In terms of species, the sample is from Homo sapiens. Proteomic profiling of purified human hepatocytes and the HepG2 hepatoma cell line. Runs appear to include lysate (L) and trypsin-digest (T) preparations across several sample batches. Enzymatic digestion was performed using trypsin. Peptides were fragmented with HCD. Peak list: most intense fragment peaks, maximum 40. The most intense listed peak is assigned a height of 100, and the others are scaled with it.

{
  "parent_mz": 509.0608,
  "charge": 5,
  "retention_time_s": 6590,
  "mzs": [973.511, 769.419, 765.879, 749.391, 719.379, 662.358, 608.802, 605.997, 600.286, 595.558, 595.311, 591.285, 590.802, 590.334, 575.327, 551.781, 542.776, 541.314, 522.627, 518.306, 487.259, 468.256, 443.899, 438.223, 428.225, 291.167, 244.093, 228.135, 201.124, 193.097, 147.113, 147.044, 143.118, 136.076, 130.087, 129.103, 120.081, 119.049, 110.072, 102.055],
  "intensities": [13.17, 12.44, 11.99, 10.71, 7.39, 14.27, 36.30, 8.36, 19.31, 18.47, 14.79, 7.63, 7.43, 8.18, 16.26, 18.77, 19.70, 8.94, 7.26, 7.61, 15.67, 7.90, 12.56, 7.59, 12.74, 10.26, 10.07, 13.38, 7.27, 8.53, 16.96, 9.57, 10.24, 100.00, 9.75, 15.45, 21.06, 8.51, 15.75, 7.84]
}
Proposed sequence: YGYTHLSTGDLLRSEVSSGSARGK
P(correct): 0.60
Neutral mass: 2540.268 Da
Peak annotations:
102.06,E immonium
110.07,H immonium
129.10,y(1)-H2O
130.09,y(1)-NH3
136.08,Y immonium
147.11,y(1)
193.10,a(2)
518.31,y(5)
575.33,y(6)
662.36,y(7)
749.39,y(8)